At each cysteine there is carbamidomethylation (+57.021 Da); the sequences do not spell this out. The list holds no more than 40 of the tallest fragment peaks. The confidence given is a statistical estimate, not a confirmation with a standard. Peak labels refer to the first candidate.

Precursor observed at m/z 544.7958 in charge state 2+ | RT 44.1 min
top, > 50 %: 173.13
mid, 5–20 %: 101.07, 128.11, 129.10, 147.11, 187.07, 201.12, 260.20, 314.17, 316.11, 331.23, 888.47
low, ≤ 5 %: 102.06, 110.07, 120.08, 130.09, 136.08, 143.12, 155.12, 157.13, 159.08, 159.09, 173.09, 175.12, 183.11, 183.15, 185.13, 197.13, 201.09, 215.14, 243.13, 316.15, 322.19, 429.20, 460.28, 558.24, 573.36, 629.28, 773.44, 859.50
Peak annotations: y1 +K (147.11); y2 +L (260.20); y3 +A (331.23); y4 +E (460.28); y5 +L (573.36); y7 +AE (773.44); y8 +D (888.47); b2 +TV (201.12); b3 +D (316.15); y1-H2O (129.10); y1-NH3 (130.09); b2-H2O (183.11); a2 (173.13); internal AL-CO (157.13); internal DA-CO (159.08); internal AE-CO (173.09); internal AL (185.13); internal DA (187.07); internal AE (201.09); internal EL-CO (215.14); internal EL (243.13); internal AEL (314.17); internal DAE (316.11); internal DAEL (429.20); imm E (102.06)
Best hit: TVDAELEALK
Confidence in the match: confident
Calculated mass: 1087.5761 Da; Error: +0.9 ppm; Intensity explained: 79%; Backbone bonds with an ion: 7 of 9; Protein match: Membrane-associated 30 kD protein-like (Synpcc7942_0794, Q31Q43); Position in protein: 242-251; Precursor neutral mass: 1087.577 Da; Specificity: one end was not made by the enzyme

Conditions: Species sampled: Synechococcus elongatus PCC 7942 = FACHB-805. Sample conditions: strain: PCC 7942; material: isolated thylakoid membranes; genotype: wild type; medium: BG11; treatment: growth light (40 µmol photons m-2 s-1); time: 14 days. The proteins were cleaved with trypsin. Analysis was carried out on Q Exactive.